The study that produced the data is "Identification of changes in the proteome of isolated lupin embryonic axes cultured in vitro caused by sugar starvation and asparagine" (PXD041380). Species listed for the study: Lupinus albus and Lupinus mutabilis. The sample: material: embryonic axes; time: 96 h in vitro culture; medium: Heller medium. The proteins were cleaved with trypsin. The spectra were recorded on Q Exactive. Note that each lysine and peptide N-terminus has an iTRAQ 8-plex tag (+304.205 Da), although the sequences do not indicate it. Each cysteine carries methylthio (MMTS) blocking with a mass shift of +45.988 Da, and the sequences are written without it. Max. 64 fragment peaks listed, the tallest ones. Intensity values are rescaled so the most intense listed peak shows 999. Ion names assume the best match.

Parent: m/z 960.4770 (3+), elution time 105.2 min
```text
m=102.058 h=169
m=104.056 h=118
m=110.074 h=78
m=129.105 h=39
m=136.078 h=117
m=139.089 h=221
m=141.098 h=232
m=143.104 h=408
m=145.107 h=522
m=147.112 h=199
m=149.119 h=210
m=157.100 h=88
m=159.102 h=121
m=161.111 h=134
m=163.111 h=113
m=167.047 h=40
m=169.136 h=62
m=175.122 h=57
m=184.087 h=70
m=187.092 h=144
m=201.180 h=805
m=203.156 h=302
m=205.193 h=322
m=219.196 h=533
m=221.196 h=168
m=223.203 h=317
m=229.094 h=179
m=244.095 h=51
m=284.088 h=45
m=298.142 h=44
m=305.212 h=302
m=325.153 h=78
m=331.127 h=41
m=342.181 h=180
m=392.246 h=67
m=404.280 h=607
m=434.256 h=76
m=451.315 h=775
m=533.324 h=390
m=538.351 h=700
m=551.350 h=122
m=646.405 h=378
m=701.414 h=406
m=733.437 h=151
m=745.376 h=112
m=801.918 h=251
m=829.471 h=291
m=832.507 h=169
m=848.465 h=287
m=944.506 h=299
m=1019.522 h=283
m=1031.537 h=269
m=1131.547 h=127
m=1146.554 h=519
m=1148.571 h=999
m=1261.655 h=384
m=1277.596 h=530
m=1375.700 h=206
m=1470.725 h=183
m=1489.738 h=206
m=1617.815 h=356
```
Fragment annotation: 451.315: y1, 538.351: y2, 701.414: y3, 829.471: y4, 944.506: y5, 1031.537: y6, 1146.554: y7, 1277.596: y8, 404.280: b1, 533.324: b2, 646.405: b3, 733.437: b4, 848.465: b5, 1019.522: b7, 1148.571: b8, 1261.655: b9, 1375.700: b10, 1489.738: b11, 1131.547: b8-NH3, 229.094: int. NN, 331.127: int. SDQ, 136.078: imm. Y, 305.212: tag ion
Shortlist:
* VELSDNGELNNLMDSDQYSK - very strong
Explained intensity: 54%
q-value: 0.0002